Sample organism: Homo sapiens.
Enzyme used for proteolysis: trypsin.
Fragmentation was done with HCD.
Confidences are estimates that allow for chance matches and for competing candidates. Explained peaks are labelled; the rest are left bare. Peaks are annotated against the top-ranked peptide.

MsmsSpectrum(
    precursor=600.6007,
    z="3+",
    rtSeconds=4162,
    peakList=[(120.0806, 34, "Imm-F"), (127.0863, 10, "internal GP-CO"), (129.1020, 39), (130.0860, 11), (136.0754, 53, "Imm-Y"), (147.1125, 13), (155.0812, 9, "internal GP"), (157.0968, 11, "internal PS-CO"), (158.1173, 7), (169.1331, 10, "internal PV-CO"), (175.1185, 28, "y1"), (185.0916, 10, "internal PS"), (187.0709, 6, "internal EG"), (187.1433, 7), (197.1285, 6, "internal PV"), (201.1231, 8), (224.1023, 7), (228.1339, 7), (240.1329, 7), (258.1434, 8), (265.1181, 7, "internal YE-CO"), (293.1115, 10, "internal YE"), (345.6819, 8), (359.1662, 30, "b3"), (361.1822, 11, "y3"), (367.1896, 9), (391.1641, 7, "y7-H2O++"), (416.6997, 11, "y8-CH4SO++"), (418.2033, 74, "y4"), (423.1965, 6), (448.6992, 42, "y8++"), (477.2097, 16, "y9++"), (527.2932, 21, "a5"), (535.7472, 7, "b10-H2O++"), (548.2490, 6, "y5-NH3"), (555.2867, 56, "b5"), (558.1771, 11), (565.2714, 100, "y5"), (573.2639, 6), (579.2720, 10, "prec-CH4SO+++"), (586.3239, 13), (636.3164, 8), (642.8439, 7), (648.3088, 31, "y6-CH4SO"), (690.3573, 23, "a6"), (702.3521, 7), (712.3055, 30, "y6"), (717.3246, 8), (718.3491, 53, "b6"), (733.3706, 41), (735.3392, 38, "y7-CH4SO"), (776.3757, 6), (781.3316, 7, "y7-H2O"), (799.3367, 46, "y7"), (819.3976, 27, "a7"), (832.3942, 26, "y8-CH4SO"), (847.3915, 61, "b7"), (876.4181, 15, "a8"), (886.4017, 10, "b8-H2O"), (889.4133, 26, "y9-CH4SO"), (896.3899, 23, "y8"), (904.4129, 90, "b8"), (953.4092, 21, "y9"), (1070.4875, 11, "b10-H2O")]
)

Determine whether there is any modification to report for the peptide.
Yes. The peptide carries the following: oxidation on M11.

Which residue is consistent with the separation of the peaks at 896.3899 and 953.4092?
Peak-to-peak difference 57.0193; matches glycine (G), residue mass 57.0215.

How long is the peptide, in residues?
16 amino acid residues.

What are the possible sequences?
{"SDRPVYEGPSM(ox)FGGER": "very strong, 99%"}

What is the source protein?
YLP motif-containing protein 1 (YLPM1, P49750), residues 1770 to 1785.

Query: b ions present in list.
b3, b5, b6, b7 and b8.

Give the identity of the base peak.
Peak m/z 565.2714 -> y5: the last 5 residues (FGGER), charge 1+.

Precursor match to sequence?
Expected m/z 600.6054; deviation -7.9 ppm.